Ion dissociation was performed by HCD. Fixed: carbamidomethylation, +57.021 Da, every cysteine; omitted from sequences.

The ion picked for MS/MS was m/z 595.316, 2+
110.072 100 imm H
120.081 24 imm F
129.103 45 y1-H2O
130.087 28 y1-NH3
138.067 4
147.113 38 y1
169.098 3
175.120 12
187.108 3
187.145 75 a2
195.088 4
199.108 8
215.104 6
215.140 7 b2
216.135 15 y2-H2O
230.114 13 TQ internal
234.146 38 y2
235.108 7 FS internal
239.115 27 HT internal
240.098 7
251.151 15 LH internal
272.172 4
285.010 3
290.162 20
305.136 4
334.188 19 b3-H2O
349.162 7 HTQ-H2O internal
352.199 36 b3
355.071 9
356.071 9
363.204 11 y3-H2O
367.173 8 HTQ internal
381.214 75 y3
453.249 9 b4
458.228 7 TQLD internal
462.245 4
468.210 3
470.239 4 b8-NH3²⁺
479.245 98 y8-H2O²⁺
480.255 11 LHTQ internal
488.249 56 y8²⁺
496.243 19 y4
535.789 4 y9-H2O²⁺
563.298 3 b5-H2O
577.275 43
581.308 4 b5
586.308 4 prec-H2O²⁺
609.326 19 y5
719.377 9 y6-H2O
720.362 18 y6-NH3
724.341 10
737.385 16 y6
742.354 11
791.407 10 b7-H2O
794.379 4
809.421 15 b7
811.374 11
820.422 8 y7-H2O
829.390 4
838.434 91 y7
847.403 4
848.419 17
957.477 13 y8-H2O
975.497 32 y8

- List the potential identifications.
  TLHTQLDFSK - 99%

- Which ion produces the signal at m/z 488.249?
  It is y8²⁺ at m/z 488.249: the last 8 residues (HTQLDFSK), charge 2+.

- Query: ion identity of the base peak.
  m/z 110.072 is imm H: the immonium ion of histidine.

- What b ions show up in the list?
  b2, b3, b4, b5 and b7.